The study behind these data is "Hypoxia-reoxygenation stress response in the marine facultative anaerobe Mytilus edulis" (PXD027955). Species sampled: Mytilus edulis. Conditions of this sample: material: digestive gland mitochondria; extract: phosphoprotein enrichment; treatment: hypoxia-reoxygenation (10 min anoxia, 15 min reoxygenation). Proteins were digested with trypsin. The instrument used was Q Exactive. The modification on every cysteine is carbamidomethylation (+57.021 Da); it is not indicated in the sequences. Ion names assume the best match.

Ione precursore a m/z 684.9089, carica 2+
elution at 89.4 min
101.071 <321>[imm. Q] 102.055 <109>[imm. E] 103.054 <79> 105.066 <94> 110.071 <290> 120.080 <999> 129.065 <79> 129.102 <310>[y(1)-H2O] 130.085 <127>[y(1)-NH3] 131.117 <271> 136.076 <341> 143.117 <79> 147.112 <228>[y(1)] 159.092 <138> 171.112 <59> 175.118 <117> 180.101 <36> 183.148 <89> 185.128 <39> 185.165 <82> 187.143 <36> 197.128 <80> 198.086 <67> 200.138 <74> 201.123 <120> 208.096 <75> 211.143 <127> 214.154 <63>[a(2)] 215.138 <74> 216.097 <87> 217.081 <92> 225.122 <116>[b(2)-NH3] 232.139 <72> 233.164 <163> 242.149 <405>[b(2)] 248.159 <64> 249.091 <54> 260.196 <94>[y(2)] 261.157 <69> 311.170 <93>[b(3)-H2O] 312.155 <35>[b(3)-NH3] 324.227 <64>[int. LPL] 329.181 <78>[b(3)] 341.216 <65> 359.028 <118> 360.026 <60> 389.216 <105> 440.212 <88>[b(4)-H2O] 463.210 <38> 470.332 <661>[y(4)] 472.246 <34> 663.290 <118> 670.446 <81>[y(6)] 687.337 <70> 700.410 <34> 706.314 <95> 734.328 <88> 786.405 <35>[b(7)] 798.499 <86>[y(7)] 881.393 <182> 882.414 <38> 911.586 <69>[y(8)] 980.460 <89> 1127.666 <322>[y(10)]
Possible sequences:
- IQSEIQSLPLIK (prob. 99%)
Modified residues: none | Molecular formula: C62H109N15O19 | Calculated monoisotopic mass: 1367.8024 Da | Error: +0.6 ppm | Matched intensity: 40% | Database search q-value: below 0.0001 | Residues whose order the peaks leave open: I1-Q2, P9-L10